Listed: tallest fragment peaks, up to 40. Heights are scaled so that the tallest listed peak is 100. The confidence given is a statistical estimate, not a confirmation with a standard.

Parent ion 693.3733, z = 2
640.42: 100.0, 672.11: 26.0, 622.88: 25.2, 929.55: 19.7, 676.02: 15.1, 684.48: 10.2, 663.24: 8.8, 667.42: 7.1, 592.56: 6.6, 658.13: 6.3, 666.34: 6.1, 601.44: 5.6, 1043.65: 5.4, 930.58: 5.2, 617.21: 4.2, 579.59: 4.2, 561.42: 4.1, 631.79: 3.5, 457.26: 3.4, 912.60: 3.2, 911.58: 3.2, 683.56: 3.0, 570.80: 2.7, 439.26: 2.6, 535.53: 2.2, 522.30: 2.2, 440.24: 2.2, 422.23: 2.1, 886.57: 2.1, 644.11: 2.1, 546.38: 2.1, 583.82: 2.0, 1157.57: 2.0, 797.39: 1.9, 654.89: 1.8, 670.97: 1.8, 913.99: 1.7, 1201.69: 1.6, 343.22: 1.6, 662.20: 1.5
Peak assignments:
- 546.38: y4
- 617.21: y5 +A
- 929.55: y8 +PTN
- 1043.65: y9 +N
- 522.30: y9++
- 601.44: y11++ +GT
- 658.13: y12++ +L
- 343.22: b4
- 457.26: b5 +N
- 911.58: y8-H2O
- 912.60: y8-NH3
- 439.26: b5-H2O
- 684.48: p-H2O++
- 930.58: y8 13C
Assignment: ALGTNPTNAEVK(+43.01)K
Probability correct: 75%
Alternatives: ALGTNPTNAEVKK(+43.01) (prob. 5%); another sequence or form (prob. 20%)
These differ only in where the modification sits.
Protein match: Myosin light chain 1/3, skeletal muscle isoform (Myl1, P05977); Organism: Mus musculus; Measured neutral mass: 1384.732 Da

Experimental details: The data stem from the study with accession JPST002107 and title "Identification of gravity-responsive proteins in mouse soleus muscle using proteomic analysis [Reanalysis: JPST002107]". The sample was obtained from Mus musculus. The sample: strain: C57BL/6J; material: soleus muscle; treatment: hindlimb unloading. The proteins had been digested by trypsin. The measurements were made on LTQ Orbitrap Elite. Expect fragment mass errors of up to 0.5 m/z.